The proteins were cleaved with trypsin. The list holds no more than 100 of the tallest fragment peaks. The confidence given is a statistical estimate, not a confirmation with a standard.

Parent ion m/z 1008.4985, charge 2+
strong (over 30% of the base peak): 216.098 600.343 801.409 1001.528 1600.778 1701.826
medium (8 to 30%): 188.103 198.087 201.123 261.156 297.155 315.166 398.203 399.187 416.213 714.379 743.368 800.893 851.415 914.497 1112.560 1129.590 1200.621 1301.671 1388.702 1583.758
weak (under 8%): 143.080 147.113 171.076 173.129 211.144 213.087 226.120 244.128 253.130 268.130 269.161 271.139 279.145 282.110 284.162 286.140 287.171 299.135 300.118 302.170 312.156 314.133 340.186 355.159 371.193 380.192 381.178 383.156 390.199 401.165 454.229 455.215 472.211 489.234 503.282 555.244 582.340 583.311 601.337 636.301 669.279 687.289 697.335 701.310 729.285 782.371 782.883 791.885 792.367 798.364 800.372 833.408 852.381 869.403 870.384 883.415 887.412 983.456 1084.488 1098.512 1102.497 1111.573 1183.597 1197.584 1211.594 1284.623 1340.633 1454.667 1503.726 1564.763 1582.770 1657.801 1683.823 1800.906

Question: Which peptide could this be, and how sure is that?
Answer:
  NTVTPDSTAQSISNPLENK 99%

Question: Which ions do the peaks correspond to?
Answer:
ion	m/z
y1	147.113
internal-TV-CO	173.129
a2	188.103
b2-H2O	198.087
internal-TV	201.123
internal-PL	211.144
internal-PD	213.087
b2	216.098
y2-NH3	244.128
y2	261.156
internal-PDS-H2O	282.110
internal-TVT-H2O	284.162
a3	287.171
b3-H2O	297.155
internal-SNP	299.135
internal-PDS	300.118
internal-TVT	302.170
internal-TPD	314.133
b3	315.166
internal-PLE	340.186
y3	390.199
b4-H2O	398.203
b4-NH3	399.187
internal-TPDS	401.165
b4	416.213
internal-NPLE	454.229
y4	503.282
y5-NH3	583.311
y5	600.343
y6	714.379
y14-H2O^2+	743.368
y15-H2O^2+	791.885
b8-H2O	798.364
y15^2+	800.893
y7	801.409
y16^2+	851.415
b9-H2O	869.403
b9-NH3	870.384
b9	887.412
y8	914.497
y9	1001.528
b11-H2O	1084.488
b11	1102.497
y10-H2O	1111.573
y10-NH3	1112.560
y10	1129.590
y11-NH3	1183.597
b12-H2O	1197.584
y11	1200.621
y12	1301.671
y13	1388.702
y14	1503.726
y15-H2O	1582.770
y15-NH3	1583.758
y15	1600.778
y16-H2O	1683.823
y16	1701.826
y17	1800.906

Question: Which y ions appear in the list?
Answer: y1, y2, y3, y4, y5, y6, y7, y8, y9, y10, y11, y12, y13, y14, y15, y16 and y17.

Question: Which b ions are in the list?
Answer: b2, b3, b4, b9 and b11.

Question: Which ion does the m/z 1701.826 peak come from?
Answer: The peak at m/z 1701.826 belongs to y16, i.e. the last 16 residues (TPDSTAQSISNPLENK), charge 1+.

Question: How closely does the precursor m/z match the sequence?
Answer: Expected m/z 1008.4976; deviation +0.9 ppm.